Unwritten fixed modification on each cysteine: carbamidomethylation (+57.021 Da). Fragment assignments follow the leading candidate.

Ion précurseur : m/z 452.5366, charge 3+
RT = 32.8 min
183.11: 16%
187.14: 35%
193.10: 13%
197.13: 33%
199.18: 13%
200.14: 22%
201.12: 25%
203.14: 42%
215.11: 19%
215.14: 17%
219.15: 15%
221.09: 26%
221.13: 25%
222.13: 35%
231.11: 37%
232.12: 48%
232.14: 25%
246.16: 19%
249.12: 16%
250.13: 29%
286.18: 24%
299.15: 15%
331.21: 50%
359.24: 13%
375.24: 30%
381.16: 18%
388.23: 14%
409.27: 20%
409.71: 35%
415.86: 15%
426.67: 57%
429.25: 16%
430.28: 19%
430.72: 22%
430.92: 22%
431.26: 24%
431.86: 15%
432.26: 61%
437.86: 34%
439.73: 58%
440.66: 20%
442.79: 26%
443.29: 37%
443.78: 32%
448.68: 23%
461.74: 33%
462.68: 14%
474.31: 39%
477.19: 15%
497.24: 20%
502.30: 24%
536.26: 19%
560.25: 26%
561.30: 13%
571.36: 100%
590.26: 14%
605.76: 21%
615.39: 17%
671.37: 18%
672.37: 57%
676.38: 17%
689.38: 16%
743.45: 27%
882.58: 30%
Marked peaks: y2 at 232.14 | y3 at 331.21 | y4 at 432.26 | y5 at 561.30 | y2-NH3 at 215.11 | y10-H2O²⁺ at 590.26
First choice: TGCDLLPETVGR with a calcium ion in place of two protons (+37.947 Da); the site is not settled
Conf.: low, 40%
Precursor neutral mass: 1354.588 Da

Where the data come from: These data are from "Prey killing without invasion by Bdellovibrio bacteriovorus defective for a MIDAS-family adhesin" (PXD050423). Experimental condition: organism: Escherichia coli prey with Bdellovibrio bacteriovorus predator; strain: B. bacteriovorus HD100 Δbd0875 on E. coli S17-1; material: empty bdelloplasts enriched by Percoll gradient; genotype: predator deletion of bd0875 (MIDAS adhesin). The sample was digested using trypsin. Precursors were fragmented using HCD; instrument: Q Exactive.